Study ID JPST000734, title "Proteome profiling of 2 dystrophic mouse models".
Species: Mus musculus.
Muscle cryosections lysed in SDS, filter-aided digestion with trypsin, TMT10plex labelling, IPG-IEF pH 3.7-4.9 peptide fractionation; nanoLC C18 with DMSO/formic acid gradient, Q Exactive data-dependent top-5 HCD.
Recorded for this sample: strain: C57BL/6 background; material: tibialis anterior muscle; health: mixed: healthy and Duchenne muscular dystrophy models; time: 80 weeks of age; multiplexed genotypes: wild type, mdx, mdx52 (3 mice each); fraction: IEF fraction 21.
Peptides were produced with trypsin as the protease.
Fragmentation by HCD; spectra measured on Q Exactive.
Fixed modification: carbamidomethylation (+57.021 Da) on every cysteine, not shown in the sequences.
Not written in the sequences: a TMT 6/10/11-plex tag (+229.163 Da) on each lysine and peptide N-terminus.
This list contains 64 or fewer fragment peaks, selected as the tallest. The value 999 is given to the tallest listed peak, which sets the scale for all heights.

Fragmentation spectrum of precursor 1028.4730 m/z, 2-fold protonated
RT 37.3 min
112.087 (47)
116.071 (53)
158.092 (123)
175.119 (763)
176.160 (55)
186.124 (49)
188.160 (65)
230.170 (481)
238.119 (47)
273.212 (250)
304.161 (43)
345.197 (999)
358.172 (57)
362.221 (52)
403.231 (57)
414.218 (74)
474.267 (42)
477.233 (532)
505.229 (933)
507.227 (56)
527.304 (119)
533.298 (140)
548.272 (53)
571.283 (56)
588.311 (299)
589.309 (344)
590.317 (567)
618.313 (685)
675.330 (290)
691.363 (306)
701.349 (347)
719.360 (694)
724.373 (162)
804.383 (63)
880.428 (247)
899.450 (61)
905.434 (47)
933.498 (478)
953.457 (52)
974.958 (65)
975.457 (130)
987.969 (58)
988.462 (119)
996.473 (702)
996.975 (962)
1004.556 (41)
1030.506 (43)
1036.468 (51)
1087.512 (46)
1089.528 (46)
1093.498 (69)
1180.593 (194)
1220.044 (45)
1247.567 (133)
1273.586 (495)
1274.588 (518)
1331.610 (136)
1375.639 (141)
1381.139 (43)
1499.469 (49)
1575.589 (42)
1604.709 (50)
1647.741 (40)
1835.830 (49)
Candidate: DCLTPM(+15.99)GMTSENVAER
Match confidence: very strong
PTMs: oxidation on M6 | Error: +2.0 ppm | Explained intensity: 71% | Cleavages seen: 12 of 15 | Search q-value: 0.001 | Protein: 3-ketoacyl-CoA thiolase A, peroxisomal (Acaa1a, Q921H8) | Location: 176-191 | Taxon: Mus musculus | Precursor neutral mass: 2054.931 Da | Residues the ladder does not order: P5-M6, S10-E11, V13-A14
Assigned peaks:
| m/z | ion |
|---|---|
| 175.119 | y1 |
| 304.161 | y2 |
| 474.267 | y4 |
| 588.311 | y5 |
| 804.383 | y7 |
| 905.434 | y8 |
| 1036.468 | y9 |
| 1093.498 | y10 |
| 345.197 | b1 |
| 505.229 | b2 |
| 618.313 | b3 |
| 719.360 | b4 |
| 158.092 | y1-NH3 |
| 358.172 | y3-NH3 |
| 571.283 | y5-NH3 |
| 1273.586 | y12-CH4SO |
| 1647.741 | y15-CH4SO |
| 701.349 | b4-H2O |
| 899.450 | b6-CH4SO |
| 1087.512 | b8-CH4SO |
| 477.233 | a2 |
| 590.317 | a3 |
| 691.363 | a4 |
| 996.473 | precursor-CH4SO²⁺ |
| 112.087 | Imm-R-NH3 |
| 230.170 | whole tag |
| 996.975 | precursor-CH4SO²⁺+i |
| 1274.588 | y12-CH4SO+i |